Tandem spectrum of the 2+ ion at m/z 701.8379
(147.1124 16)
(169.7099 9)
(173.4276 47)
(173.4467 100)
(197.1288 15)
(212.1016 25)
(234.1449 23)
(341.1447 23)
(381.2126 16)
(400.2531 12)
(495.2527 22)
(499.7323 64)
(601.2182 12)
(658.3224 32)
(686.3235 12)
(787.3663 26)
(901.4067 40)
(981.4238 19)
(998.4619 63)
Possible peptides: {"QIYPNEYNFSK": "almost certain"}
Modifications: none
Theoretical neutral mass: 1401.6565 Da
Precursor error: +3.4 ppm
Share of listed intensity explained: 64%
Backbone bonds with an ion: 8 of 10
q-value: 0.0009
Measured neutral mass: 1401.661 Da
Residues the ladder does not order: Q1-Y3
Peaks accounted for: 147.1124 y1; 212.1016 int PN; 234.1449 y2; 341.1447 int PNE; 381.2126 y3; 495.2527 y4; 499.7323 y8 2+; 658.3224 y5; 787.3663 y6; 901.4067 y7; 981.4238 y8-NH3; 998.4619 y8

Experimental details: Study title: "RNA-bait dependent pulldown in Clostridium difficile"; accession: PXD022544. Taxonomy: Clostridioides difficile 630. The sample: strain: 630; material: cell lysate; extract: RNA-bait pull-down eluate (streptavidin beads). Digestion enzyme: trypsin. How were the spectra acquired? On Orbitrap Fusion, using HCD.